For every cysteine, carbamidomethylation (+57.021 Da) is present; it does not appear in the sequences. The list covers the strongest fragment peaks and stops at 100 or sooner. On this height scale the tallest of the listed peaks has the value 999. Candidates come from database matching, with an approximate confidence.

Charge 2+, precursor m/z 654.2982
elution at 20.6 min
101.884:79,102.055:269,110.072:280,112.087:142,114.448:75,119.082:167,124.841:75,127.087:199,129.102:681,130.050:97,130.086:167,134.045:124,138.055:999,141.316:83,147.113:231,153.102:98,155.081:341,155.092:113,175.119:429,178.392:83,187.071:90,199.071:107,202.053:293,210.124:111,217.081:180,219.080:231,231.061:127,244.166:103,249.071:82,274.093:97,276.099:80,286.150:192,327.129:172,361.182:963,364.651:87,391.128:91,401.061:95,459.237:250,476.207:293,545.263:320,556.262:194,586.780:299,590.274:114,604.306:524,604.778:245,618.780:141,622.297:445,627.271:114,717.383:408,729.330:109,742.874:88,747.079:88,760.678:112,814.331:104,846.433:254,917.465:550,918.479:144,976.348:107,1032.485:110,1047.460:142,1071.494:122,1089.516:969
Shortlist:
- AM[+15.9949]GDAEIKDGER (prob. 99%)
Mods: oxidation on M2 | Molecular formula: C51H86N16O22S | Mass error: -0.4 ppm | Bond coverage: 10 of 11 | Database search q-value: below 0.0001 | Taxon: Homo sapiens | Order not shown by the fragments: G10-E11
Marked peaks:
y1 175.12
y3 361.18
y4 476.21
y5 604.31
y6 717.38
y7 846.43
y8 917.47
y8^2 459.24
y9 1032.49
y10 1089.52
y10^2 545.26
y11^2 618.78
b2 219.08
b3 276.10
b4 391.13
y2-H2O 286.15
y10-H2O 1071.49
y11-CH4SO^2 586.78
b2-CH4SO 155.08
b4-CH4SO 327.13
precursor-CH4SO^2 622.30
DA internal 187.07
immonium E 102.06
immonium R-NH3 112.09

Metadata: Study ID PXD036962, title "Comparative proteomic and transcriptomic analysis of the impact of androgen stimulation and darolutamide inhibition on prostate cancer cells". The sample analysed here came from Homo sapiens. Sample details: strain: VCaP; material: prostate cancer cell line. The peptides result from digestion with trypsin. Instrument: Q Exactive Plus, HCD.